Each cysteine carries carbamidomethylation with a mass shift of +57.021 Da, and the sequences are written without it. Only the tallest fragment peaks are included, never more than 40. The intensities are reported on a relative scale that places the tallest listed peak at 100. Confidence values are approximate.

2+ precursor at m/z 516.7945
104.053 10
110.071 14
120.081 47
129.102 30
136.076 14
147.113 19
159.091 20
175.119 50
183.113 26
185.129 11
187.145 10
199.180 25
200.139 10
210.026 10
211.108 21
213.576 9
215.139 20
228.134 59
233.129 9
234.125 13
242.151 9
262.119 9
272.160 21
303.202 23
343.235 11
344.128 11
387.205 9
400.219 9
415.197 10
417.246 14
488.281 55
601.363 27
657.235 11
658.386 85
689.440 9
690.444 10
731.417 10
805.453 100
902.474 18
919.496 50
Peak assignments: {"y1 +R": 175.119, "y3 +LE": 417.246, "y4 +A": 488.281, "y5 +L": 601.363, "y6 +G": 658.386, "y7 +F": 805.453, "y8 +N": 919.496, "b2 +IN": 228.134, "y3-NH3": 400.219, "y8-NH3": 902.474, "b2-NH3": 211.108, "b4-NH3": 415.197, "a2": 200.139, "LA internal": 185.129, "NF-CO internal": 234.125, "GLA internal": 242.151, "NF internal": 262.119, "Imm-F": 120.081}
Putative peptide: INFGLALER
Probability: 99%
Calculated mass: 1031.5764 Da; Matched intensity: 64%; Cleavages seen: 7 of 8; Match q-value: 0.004; From protein: Triokinase/FMN cyclase (DPMN_087495, A0A9D4QWY6); Precursor neutral mass: 1031.574 Da

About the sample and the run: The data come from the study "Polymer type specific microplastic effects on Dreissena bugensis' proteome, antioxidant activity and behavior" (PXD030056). The sample is from Dreissena rostriformis bugensis. Experimental condition: material: digestive gland. Proteins were proteolysed with trypsin. The peptides were measured on Q Exactive HF-X.